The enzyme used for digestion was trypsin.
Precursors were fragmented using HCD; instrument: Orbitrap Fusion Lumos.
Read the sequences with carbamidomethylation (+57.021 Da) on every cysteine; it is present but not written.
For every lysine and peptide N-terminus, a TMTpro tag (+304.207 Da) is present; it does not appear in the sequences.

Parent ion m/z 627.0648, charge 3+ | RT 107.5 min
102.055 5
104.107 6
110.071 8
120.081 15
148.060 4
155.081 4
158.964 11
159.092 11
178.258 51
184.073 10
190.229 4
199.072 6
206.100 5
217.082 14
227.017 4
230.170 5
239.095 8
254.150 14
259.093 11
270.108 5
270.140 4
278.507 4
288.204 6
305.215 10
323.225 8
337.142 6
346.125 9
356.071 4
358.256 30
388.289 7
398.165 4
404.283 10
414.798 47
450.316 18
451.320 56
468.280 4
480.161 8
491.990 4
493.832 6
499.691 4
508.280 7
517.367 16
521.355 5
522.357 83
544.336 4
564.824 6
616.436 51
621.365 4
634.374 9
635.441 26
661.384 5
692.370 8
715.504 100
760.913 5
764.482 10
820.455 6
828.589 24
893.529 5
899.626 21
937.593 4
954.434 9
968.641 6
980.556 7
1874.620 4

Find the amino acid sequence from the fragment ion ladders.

The precursor ion at m/z 627.0648 carries charge 3+, so its neutral mass is 1878.173 Da.

y ions: C-terminus first, starting mass water plus a proton (19.018):
y1 451.320: +432.302 = K(+304.21)
y2 522.357: +71.037 = A
y3 635.441: +113.084 = L/I
y4 764.482: +129.041 = E
y5 893.529: +129.047 = E
y6 980.556: +87.027 = S
Mass difference, last y ion to MH+: 898.62 = an unresolved gap

The b-ion series, read from the N-terminus, with a start of 1.007 (one proton):
b1 404.283: +403.276 = V with the terminal +304.21
b2 517.367: +113.084 = L/I
b3 616.436: +99.069 = V
b4 715.504: +99.068 = V
b5 828.589: +113.085 = L/I
b6 899.626: +71.037 = A

The match is VLVVLASEELAK (calculated mass 1878.169 Da). The masses do not tell L from I, so that choice is not read from the ladders.

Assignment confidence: confident
Ion assignments:
ion	m/z
y1	451.32
y2	522.36
y3	635.44
y4	764.48
y5	893.53
y6	980.56
b1	404.28
b2	517.37
b3	616.44
b4	715.50
b5	828.59
b6	899.63
b7-H2O	968.64
internal-SE-H2O	199.07
internal-SE	217.08
internal-EE	259.09
internal-SEE	346.13
Imm-E	102.06
intact tag	305.22